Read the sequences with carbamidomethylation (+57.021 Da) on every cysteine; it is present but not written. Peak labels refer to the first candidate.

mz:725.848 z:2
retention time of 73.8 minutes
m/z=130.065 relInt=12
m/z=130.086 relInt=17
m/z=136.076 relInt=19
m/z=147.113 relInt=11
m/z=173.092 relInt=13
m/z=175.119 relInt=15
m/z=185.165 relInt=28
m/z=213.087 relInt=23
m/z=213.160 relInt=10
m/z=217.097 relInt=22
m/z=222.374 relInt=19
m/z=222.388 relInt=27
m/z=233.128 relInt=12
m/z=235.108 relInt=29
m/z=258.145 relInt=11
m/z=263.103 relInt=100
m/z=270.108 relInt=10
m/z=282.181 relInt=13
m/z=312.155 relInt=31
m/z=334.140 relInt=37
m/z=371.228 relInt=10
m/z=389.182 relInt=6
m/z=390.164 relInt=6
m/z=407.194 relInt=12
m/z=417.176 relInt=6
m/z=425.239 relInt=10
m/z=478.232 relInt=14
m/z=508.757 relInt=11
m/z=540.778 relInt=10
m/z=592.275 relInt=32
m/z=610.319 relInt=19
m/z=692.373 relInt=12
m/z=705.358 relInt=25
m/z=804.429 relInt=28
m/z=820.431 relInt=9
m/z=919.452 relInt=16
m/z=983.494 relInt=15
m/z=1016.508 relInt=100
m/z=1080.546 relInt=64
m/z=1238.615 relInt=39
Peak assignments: y1 +K = 147.113 | y3 +ME = 407.194 | y4 +A = 478.232 | y5 +N = 592.275 | y6 +I = 705.358 | y7 +V = 804.429 | y8 +D = 919.452 | y9 +P = 1016.508 | y9²⁺ = 508.757 | b2 +FD = 263.103 | b3 +A = 334.140 | y1-NH3 = 130.086 | y2-H2O = 258.145 | y3-H2O = 389.182 | y3-NH3 = 390.164 | b4-H2O = 417.176 | a2 = 235.108 | AT internal = 173.092 | VI-CO internal = 185.165 | PD internal = 213.087 | VI internal = 213.160 | PDV internal = 312.155 | PDVI internal = 425.239 | PDVINA internal = 610.319
Hits:
1. FDATPDVINAMEK (99%)
Modified residues: none
Monoisotopic mass: 1449.6810 Da
Cleavages seen: 10 of 12
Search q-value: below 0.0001
Protein: TP53RK-binding protein (KK1_027804, A0A151S6M7)
Location: 108-120
Order not shown by the fragments: F1-D2, M11-E12

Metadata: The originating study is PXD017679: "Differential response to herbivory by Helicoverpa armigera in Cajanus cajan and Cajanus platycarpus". The sample was sourced from Cajanus cajan. Recorded for this sample: material: leaf. The protein sample was treated with trypsin for digestion. The mass spectrometer used for acquisition was Q Exactive HF.